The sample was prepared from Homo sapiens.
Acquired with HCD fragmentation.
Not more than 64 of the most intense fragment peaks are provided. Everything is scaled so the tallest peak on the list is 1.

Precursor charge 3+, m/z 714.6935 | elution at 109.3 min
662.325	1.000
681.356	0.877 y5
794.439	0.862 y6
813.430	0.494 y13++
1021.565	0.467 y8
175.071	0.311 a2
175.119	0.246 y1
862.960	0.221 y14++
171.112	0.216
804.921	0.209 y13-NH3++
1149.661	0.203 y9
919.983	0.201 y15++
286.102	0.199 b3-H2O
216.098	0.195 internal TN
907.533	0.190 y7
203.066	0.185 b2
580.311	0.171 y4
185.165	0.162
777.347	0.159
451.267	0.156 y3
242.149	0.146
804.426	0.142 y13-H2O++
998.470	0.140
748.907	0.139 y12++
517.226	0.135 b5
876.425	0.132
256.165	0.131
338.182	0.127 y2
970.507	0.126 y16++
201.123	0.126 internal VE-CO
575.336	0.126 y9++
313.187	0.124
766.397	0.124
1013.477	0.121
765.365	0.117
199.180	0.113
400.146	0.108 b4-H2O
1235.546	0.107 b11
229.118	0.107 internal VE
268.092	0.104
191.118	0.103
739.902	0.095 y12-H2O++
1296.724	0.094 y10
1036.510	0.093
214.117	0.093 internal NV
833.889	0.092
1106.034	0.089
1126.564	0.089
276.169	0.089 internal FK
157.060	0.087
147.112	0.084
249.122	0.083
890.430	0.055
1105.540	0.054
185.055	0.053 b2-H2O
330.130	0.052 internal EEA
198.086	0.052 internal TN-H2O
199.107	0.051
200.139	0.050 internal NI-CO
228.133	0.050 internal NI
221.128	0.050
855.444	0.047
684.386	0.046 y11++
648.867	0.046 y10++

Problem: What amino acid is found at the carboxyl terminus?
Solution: That is arginine (R).

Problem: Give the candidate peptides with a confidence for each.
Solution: DSTNVEEAFKNILTEIYR
Probability: 99%

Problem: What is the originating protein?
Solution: Ras-related protein Rab-11B (RAB11B, Q15907), residues 157 to 174.

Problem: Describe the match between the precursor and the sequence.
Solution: The computed m/z is 714.6953; the error is therefore -2.5 ppm.

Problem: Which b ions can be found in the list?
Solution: b2, b5 and b11.

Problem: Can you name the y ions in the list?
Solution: y1, y2, y3, y4, y5, y6, y7, y8, y9, y10, y11, y12, y13, y14, y15 and y16.